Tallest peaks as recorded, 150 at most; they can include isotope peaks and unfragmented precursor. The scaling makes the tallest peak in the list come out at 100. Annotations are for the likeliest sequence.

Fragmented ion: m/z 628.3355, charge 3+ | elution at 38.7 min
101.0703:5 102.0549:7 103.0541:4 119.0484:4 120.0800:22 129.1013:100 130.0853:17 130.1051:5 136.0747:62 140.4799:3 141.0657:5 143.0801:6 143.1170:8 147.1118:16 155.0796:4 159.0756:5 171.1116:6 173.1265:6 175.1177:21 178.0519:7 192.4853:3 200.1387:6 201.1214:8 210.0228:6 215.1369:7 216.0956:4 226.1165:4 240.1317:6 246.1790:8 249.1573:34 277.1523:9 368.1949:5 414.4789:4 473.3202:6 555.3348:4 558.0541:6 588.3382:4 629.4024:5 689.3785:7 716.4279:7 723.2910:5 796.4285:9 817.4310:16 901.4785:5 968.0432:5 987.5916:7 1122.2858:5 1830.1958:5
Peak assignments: 175.1177 (y1+); 473.3202 (y4+); 588.3382 (y5+); 716.4279 (y6+); 987.5916 (y9+); 277.1523 (b2+); 249.1573 (a2+); 120.0800 (Imm-F); 136.0747 (Imm-Y)
Call: YLAFNTDAATVKDKAVR
Probability correct: 90%
Modified residues: none | Theoretical neutral mass: 1881.9949 Da | Precursor error: -5.4 ppm | Intensity explained: 33% | Bonds covered: 6 of 16 | Protein match: Lipoprotein oligopeptide binding protein (SCO1655, Q9RJ53) | Protein positions: 290-306 | Taxon: Streptomyces coelicolor | Residues whose order the peaks leave open: Y1-L2, A3-A8, A9-V11, K14-V16

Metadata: The specimen is from Streptomyces coelicolor A3(2). Recorded for this sample: strain: A3(2); material: 70S ribosome fraction; genotype: wblC deletion mutant; treatment: tetracycline; dose: 0.25 µg/ml; time: 2 h. The digestion used trypsin. These are HCD spectra acquired on Q Exactive.